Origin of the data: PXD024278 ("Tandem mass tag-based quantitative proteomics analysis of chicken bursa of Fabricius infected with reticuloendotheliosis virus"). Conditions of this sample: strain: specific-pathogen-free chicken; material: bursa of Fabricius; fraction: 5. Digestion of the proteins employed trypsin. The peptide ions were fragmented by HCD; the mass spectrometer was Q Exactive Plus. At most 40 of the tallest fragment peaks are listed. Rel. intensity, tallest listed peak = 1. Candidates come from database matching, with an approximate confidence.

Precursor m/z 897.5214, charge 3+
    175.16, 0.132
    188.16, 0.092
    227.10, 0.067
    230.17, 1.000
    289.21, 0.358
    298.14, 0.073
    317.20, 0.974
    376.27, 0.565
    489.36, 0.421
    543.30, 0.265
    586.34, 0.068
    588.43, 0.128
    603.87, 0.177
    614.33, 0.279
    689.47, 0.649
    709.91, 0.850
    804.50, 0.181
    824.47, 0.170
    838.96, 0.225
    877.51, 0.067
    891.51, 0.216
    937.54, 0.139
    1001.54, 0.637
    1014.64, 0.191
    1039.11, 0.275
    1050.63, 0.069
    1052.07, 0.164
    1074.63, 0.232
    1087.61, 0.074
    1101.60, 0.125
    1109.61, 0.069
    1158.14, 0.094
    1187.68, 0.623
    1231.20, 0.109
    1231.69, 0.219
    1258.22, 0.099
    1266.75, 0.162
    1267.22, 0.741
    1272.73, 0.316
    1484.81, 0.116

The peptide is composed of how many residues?
21 residues long.

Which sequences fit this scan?
[+229.1629]-SPEAPLIIRPDSGNPLDTVLK[+229.1629], probability 99%

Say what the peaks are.
230.17 → tag ion
317.20 → b1
709.91 → b11++
689.47 → y4
1001.54 → b17++
1187.68 → y20++
376.27 → y1
489.36 → y2
289.21 → a1
1272.73 → y10
614.33 → b4
1039.11 → y17++
543.30 → b3
1074.63 → y18++
838.96 → b14++
891.51 → p-H2O+++
1014.64 → y7
804.50 → y5
603.87 → b9++
824.47 → b6
1052.07 → b18++
937.54 → b7
588.43 → y3
1101.60 → b19++
1484.81 → y12
1158.14 → b20++
298.14 → int PEA
1050.63 → b8
586.34 → a4
227.10 → int PE

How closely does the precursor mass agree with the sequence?
The m/z calculates to 897.5213, so the error is +0.1 ppm.

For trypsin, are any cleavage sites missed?
Zero.

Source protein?
Nicotinamide phosphoribosyltransferase (NAMPTP1, A0A8V0Y502), residues 304 to 324; it is shared, with other genes numbering 2.